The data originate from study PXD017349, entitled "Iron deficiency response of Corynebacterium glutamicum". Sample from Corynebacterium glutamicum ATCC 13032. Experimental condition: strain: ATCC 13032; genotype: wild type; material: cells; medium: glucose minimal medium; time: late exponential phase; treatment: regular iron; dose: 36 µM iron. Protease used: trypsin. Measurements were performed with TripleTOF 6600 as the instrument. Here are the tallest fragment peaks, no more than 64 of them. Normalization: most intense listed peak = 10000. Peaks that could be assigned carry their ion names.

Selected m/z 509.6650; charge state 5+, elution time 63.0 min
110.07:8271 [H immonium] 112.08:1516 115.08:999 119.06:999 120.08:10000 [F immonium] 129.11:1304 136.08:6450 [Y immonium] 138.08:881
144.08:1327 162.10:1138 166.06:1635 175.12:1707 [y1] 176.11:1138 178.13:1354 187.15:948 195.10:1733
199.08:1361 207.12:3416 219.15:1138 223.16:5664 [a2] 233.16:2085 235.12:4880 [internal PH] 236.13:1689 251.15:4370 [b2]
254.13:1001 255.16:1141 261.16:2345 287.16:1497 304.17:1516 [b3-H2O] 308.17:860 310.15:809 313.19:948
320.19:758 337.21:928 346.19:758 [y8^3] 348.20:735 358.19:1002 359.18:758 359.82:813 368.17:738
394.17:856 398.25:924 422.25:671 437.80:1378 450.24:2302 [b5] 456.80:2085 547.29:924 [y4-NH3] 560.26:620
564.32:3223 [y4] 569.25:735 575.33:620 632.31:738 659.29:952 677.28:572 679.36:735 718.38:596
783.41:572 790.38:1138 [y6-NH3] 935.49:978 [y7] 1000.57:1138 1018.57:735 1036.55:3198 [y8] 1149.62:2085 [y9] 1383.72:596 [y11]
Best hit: HIAAGYSFVNTPHITKQDLFER, probability 90%
Molecular formula: C116H174N32O33
Calculated monoisotopic mass: 2543.2921 Da
Error: -1.4 ppm
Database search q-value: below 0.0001
Protein's organism: Corynebacterium glutamicum
Measured neutral mass: 2543.289 Da
Residues whose order the peaks leave open: H1-I2, A3-G5, Y6-T11, P12-H13, K16-D18, L19-E21